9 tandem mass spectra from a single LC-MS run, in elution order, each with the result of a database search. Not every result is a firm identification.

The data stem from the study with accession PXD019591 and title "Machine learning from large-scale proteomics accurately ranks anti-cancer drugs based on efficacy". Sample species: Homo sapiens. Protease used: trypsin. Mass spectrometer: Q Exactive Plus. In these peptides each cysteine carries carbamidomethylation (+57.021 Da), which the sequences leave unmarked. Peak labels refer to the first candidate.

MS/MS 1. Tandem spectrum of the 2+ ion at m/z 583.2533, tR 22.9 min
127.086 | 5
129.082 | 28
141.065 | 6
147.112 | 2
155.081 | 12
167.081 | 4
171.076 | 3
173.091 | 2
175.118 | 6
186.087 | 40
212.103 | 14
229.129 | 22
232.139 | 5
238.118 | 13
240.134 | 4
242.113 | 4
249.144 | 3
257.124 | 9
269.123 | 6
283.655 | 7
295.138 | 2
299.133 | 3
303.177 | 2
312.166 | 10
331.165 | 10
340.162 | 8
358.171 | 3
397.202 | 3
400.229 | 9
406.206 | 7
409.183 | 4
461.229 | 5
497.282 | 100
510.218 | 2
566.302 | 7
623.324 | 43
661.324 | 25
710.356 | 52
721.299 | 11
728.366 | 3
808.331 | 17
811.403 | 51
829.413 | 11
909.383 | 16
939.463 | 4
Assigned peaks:
155.081: AT-H2O internal
173.091: AT internal
175.118: y1
186.087: b3
229.129: a4
232.139: y2
257.124: b4
283.655: y6-H3PO4++
303.177: y3
312.166: y7-H3PO4++
340.162: b5-H2O
358.171: b5
400.229: y4
406.206: y9-H3PO4++
497.282: y5
510.218: y11-H2O++
566.302: y6-H3PO4
623.324: y7-H3PO4
710.356: y8-H3PO4
721.299: y7
808.331: y8
811.403: y9-H3PO4
909.383: y9
939.463: y11-H3PO4
Sequence: GAGATSGS[Phospho]PPAGR
Chance of being right: 0.99
Competing matches: nothing close
PTMs: phosphorylation on S8; Elemental formula: C43H73N16O20P; Bonds covered: 9 of 12

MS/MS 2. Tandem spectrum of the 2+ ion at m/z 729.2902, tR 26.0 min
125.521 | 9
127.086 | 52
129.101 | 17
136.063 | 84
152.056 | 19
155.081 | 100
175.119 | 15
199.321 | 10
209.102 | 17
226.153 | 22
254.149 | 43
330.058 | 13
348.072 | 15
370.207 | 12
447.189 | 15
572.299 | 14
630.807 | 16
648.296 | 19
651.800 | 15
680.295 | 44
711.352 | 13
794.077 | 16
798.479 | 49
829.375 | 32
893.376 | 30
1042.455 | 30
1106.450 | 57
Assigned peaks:
127.086: a2
155.081: b2
175.119: y1
226.153: a3
254.149: b3
447.189: y8++
680.295: prec-H3PO4++
829.375: y8-CH4SO
893.376: y8
1106.450: y11-H3PO4
Sequence: GPVSGS[Phospho]PDSM[Oxidation]NASR
Chance of being right: 0.85
Competing matches: GPVS[Phospho]GSPDSM[Oxidation]NASR (prob. 0.05)
Localization is not certain.
PTMs: phosphorylation on S6 and oxidation on M10; Elemental formula: C53H89N18O26PS; Bonds covered: 4 of 13

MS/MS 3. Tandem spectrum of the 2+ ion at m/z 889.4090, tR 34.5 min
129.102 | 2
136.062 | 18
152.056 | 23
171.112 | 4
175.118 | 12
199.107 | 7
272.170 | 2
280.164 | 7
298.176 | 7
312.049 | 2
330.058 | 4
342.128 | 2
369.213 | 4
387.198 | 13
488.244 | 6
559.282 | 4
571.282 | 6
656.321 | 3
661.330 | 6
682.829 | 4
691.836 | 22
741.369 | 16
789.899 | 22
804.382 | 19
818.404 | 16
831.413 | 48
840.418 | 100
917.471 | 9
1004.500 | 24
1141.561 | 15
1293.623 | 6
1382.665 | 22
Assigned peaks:
171.112: a2
175.118: y1
199.107: b2
280.164: b3-H2O
298.176: b3
369.213: b4
387.198: y3
488.244: y4
559.282: y5
571.282: y11++
656.321: y13-H3PO4++
691.836: y14-H3PO4++
741.369: y15-H3PO4++
789.899: y16-H3PO4++
804.382: y8
840.418: prec-H3PO4++
917.471: y9
1004.500: y10
1141.561: y11
1382.665: y14-H3PO4
Sequence: TPVAS[Phospho]THSISSAATPDR
Chance of being right: 0.80
Competing matches: TPVAST[Phospho]HSISSAATPDR (prob. 0.20)
Localization is not certain.

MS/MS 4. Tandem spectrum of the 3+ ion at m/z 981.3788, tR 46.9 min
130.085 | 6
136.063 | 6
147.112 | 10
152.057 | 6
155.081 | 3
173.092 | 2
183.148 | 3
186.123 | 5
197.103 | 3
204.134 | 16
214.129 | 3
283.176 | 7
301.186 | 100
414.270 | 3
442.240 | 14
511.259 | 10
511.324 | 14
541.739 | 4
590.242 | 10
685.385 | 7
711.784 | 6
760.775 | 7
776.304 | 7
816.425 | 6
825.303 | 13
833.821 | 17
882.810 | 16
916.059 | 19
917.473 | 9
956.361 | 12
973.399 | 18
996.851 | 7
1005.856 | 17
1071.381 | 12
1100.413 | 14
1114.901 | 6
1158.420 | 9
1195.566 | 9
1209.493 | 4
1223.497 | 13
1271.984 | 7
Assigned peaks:
130.085: y1-NH3
147.112: y1
155.081: PG internal
186.123: y2-H2O
197.103: b2-NH3
204.134: y2
214.129: b2
283.176: y3-H2O
301.186: y3
414.270: y4
442.240: b4
511.259: b5-H3PO4
511.324: y5
685.385: y7
760.775: b13-H3PO4++
816.425: y8
882.810: b15-H3PO4++
917.473: y9
956.361: b8
973.399: b9-H3PO4
1071.381: b9
1195.566: y11
Sequence: GRLDS[Phospho]SEMDHS[Phospho]ENEDYTMSSPLPGK
Chance of being right: 0.75
Competing matches: GRLDSS[Phospho]EMDHS[Phospho]ENEDYTMSSPLPGK (prob. 0.20)
Localization is not certain.

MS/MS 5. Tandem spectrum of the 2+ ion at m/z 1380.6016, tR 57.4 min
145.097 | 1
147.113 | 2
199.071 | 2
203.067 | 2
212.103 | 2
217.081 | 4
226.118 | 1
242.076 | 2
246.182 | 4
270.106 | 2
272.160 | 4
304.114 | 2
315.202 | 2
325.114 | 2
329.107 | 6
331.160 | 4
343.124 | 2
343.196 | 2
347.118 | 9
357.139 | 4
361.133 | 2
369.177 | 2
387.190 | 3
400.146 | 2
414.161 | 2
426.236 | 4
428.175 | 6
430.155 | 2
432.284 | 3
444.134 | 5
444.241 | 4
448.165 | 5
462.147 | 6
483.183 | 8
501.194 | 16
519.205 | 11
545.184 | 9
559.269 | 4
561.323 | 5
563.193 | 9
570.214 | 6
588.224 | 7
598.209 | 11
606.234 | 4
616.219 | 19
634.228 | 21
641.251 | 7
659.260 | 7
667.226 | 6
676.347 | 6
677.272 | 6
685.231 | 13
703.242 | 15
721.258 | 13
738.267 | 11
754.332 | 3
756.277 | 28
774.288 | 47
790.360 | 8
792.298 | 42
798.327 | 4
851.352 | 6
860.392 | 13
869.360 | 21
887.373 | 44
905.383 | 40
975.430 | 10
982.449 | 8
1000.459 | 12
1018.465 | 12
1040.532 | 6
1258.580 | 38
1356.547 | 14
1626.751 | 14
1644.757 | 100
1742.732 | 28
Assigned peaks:
147.113: y1
199.071: DT-H2O internal
203.067: b2
217.081: DT internal
242.076: b3-H2O
246.182: y2
272.160: SAI internal
304.114: SDT internal
329.107: b4-H2O
331.160: TASA internal
343.196: ASAI internal
347.118: b4
361.133: GSDT internal
387.190: PSTT internal
432.284: y4
444.134: b5-H2O
462.147: b5
545.184: b6-H2O
561.323: y5
563.193: b6
606.234: a7
616.219: b7-H2O
634.228: b7
676.347: y6
703.242: b8-H2O
721.258: b8
774.288: b9-H2O
792.298: b9
860.392: y8-H3PO4
887.373: b10-H2O
905.383: b10
975.430: y9-H3PO4
1000.459: b11-H2O
1018.465: b11
1258.580: y12-H3PO4
1356.547: y12
1644.757: y16-H3PO4
1742.732: y16
Sequence: DSGSDTASAIIPSTTPSVDS[Phospho]DDESVVK
Chance of being right: 0.98
Competing matches: nothing close
PTMs: phosphorylation on S20; Elemental formula: C109H179N28O53P; Bonds covered: 15 of 26

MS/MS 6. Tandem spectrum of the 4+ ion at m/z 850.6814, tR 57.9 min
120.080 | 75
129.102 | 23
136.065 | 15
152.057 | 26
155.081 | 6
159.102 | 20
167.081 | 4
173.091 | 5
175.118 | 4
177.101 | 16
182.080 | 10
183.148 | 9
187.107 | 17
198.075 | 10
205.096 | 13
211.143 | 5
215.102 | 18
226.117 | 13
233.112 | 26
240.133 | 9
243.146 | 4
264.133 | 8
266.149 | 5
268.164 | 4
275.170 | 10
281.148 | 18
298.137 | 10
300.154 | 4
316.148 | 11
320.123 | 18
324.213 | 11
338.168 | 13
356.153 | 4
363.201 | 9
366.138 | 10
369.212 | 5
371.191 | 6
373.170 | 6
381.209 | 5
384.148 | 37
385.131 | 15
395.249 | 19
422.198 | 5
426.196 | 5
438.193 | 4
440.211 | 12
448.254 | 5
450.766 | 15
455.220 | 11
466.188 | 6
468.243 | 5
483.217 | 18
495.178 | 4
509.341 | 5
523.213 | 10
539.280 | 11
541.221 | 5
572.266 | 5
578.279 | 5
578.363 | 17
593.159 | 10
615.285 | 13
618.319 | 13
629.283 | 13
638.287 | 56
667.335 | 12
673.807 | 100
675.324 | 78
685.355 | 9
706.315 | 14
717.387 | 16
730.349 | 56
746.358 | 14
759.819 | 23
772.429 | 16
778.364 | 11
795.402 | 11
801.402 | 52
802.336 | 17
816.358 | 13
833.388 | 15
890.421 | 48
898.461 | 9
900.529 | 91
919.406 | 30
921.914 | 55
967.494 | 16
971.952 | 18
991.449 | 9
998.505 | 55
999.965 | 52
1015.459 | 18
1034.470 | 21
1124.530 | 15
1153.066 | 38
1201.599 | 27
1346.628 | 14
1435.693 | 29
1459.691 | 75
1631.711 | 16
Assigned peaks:
120.080: immonium F
129.102: y1-H2O
268.164: LGP internal
275.170: y3
338.168: y7++
371.191: PSVS internal
381.209: PPSV internal
450.766: b9-H3PO4++
468.243: PPSVS internal
509.341: b5
539.280: b10-H2O++
578.279: y6
578.363: b6-H3PO4
675.324: y7
746.358: y8
801.402: y24+++
816.358: y9-NH3
833.388: y9
890.421: y10
900.529: b9-H3PO4
998.505: b9
1124.530: y12
1153.066: y23++
1201.599: y24++
1435.693: y15
Sequence: KLGPIS[Phospho]PPQPPSVSAWNKPLTSFGSAPSSEGAK
Chance of being right: 0.90
Competing matches: nothing close
PTMs: phosphorylation on S6; Elemental formula: C150H236N39O49P; Bonds covered: 11 of 32

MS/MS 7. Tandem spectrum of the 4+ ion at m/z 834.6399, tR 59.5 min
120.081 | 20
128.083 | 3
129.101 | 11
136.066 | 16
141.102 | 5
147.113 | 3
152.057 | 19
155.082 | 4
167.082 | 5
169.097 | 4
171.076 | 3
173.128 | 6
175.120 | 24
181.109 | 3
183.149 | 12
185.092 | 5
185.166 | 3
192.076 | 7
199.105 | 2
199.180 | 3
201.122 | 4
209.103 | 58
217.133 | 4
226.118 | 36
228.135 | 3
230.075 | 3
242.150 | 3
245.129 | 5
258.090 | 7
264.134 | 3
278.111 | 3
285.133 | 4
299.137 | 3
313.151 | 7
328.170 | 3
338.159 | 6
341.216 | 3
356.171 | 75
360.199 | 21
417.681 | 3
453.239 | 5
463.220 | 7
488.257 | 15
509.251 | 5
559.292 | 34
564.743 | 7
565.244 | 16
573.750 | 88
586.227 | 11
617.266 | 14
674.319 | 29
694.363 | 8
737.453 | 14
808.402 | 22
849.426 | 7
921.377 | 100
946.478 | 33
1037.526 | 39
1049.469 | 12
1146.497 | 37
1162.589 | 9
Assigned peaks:
120.081: immonium F
167.082: SP-H2O internal
173.128: IS-CO internal
175.120: y1
181.109: a2
185.092: SP internal
201.122: IS internal
209.103: b2
217.133: FP-CO internal
226.118: PQ internal
242.150: LGA internal
245.129: FP internal
285.133: HF internal
313.151: SPQ internal
338.159: b3-H2O
356.171: b3
360.199: y3
417.681: y7++
453.239: b9++
488.257: y4
559.292: y5
564.743: y10-H2O++
565.244: y10-NH3++
573.750: y10++
617.266: y11++
674.319: y6
694.363: b7
808.402: b8
921.377: y8
946.478: b17-H3PO4++
1146.497: y10
Sequence: AHFPLGANPFLERPQS[Phospho]FISPQSCDAQGQR
Chance of being right: 0.90
Competing matches: AHFPLGANPFLERPQSFIS[Phospho]PQSCDAQGQR (prob. 0.05)
Localization is not certain.
PTMs: phosphorylation on S16; Elemental formula: C143H216N43O46PS; Bonds covered: 14 of 28

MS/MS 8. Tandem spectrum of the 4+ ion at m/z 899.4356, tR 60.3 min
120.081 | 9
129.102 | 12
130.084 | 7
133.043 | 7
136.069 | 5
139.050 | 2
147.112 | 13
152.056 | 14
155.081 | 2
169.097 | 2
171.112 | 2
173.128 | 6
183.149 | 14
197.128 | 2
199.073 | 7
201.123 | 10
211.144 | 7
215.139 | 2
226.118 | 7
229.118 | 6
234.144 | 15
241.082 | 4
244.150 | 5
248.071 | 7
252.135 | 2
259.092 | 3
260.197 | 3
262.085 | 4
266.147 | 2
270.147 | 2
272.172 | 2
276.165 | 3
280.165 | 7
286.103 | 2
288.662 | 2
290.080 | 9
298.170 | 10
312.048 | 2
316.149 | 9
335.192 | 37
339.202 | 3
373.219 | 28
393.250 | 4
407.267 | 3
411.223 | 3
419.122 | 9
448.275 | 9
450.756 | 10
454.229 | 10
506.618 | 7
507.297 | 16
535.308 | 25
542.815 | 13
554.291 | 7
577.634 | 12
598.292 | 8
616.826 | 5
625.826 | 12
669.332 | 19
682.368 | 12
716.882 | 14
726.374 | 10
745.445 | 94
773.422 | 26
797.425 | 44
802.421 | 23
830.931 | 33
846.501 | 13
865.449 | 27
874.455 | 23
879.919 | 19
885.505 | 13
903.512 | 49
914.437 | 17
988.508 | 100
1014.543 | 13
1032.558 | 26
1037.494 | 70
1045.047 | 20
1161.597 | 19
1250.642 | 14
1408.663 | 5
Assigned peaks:
129.102: y1-H2O
130.084: y1-NH3
133.043: immonium C(cam)
147.112: y1
173.128: SL-CO internal
183.149: PL-CO internal
197.128: IT-H2O internal
201.123: SL internal
211.144: PL internal
215.139: IT internal
226.118: PQ internal
229.118: LD internal
234.144: y2
241.082: EE-H2O internal
248.071: SC internal
259.092: EE internal
262.085: CE-CO internal
290.080: CE internal
316.149: IDS internal
335.192: y3
339.202: PQL internal
419.122: CEE internal
448.275: y4
454.229: PQLD internal
535.308: y5
598.292: b5
616.826: b11-H2O++
625.826: b11++
669.332: b6
682.368: b12++
716.882: b13-H3PO4++
745.445: y7
773.422: b14-H3PO4++
797.425: b7
830.931: b15-H3PO4++
874.455: b16-H3PO4++
879.919: b15++
885.505: y9-H2O
903.512: y9
914.437: b16-H2O++
988.508: b18-H3PO4++
1014.543: y10-H2O
1032.558: y10
1037.494: b18++
1045.047: b19-H3PO4++
1161.597: y11
1250.642: b11
1408.663: y13
Sequence: SREPQAKPQLDLS[Phospho]IDSLDLSCEEGTPLSITSK
Chance of being right: 0.99
Competing matches: nothing close
PTMs: phosphorylation on S13; Elemental formula: C148H249N40O59PS; Bonds covered: 17 of 31

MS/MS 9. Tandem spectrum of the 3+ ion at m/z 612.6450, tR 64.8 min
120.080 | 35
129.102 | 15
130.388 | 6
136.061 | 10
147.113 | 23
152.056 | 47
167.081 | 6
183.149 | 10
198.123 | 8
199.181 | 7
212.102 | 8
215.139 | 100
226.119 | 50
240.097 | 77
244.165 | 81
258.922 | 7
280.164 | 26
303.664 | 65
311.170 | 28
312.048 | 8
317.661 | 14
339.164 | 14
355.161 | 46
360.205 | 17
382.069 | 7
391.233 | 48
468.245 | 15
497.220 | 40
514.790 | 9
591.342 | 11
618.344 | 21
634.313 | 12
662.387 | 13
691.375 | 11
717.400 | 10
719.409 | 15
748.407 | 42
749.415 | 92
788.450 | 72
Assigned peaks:
120.080: immonium F
129.102: y1-H2O
147.113: y1
198.123: PQ-CO internal
215.139: a2
226.119: PQ internal
244.165: y2
355.161: EPQ internal
391.233: y3
468.245: b4
514.790: y10-H3PO4++
662.387: y6
748.407: y14-H3PO4++
749.415: y7
Sequence: LEPQELS[Phospho]PLSATVFPK
Chance of being right: 0.99
Competing matches: nothing close
PTMs: phosphorylation on S7; Elemental formula: C81H131N18O28P; Bonds covered: 6 of 15